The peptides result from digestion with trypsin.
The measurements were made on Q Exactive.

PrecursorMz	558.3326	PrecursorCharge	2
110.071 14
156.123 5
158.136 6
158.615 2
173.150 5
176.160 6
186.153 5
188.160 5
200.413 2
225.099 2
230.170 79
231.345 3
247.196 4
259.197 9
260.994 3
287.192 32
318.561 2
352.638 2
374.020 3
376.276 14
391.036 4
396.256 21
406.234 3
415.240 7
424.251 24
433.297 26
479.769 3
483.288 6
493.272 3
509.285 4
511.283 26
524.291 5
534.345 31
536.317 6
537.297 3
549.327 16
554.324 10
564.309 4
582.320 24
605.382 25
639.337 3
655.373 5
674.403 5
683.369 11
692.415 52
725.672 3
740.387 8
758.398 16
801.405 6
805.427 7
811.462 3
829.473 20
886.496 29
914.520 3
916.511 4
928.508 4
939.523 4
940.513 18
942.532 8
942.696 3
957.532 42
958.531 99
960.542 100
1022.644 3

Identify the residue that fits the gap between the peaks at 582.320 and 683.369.
Observed 101.049, residue mass 101.048, matched to threonine (T).

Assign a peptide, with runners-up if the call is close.
(tmt)-GHSATGK(tmt) (0.99)

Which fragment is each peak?
immonium H (110.071), int(HS) (225.099), whole tag (230.170), a(1) (259.197), b(1) (287.192), y(1) (376.276), a(2) (396.256), y(6)^2 (415.240), b(2) (424.251), y(2) (433.297), a(3) (483.288), b(3)-H2O (493.272), b(3) (511.283), y(3) (534.345), parent-H2O^2 (549.327), a(4) (554.324), b(4)-H2O (564.309), b(4) (582.320), y(4) (605.382), a(5) (655.373), y(5)-H2O (674.403), b(5) (683.369), y(5) (692.415), b(6) (740.387), y(6)-H2O (811.462), y(6) (829.473)

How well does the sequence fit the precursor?
The expected m/z is 558.3323, making the error +0.5 ppm.

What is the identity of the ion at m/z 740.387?
m/z 740.387 is b(6): the first 6 residues (GHSATG), charge 1+.